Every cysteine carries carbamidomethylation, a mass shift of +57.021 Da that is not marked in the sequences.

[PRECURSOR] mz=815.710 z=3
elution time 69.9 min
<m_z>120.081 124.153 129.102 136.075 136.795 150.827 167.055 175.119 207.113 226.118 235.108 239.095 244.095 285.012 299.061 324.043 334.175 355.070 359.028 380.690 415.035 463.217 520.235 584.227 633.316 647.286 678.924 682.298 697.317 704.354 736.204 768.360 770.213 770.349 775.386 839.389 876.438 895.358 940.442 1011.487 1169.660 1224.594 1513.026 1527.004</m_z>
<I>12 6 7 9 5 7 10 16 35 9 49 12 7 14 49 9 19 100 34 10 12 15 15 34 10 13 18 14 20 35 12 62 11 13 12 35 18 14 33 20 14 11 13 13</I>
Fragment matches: 120.081 immonium F | 175.119 y1+ | 207.113 a2+ | 235.108 b2+ | 244.095 internal-NE | 334.175 b3+ | 463.217 b4+ | 520.235 y4-CH4SO+ | 584.227 y4+ | 633.316 y5-CH4SO+ | 697.317 y5+ | 704.354 y6-CH4SO+ | 768.360 y6+ | 839.389 y7+ | 876.438 y8-CH4SO+ | 940.442 y8+ | 1011.487 y9+ | 1224.594 y12+
Peptide call: SFVEVNEEGTEAAAATAAIM[Oxidation]MMR
Est. probability: 40%
Also possible: SFVEVNEEGTEAAAATAAIMM[Oxidation]MR (confidence 30%); SFVEVNEEGTEAAAATAAIMMM[Oxidation]R (confidence 25%)
Too few site-determining ions to place the modification firmly.
From protein: Serpin B6 (SERPINB6, P35237)
Species: Homo sapiens

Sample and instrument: Species of origin: Homo sapiens. Cleaved with trypsin. Ion dissociation was performed by HCD.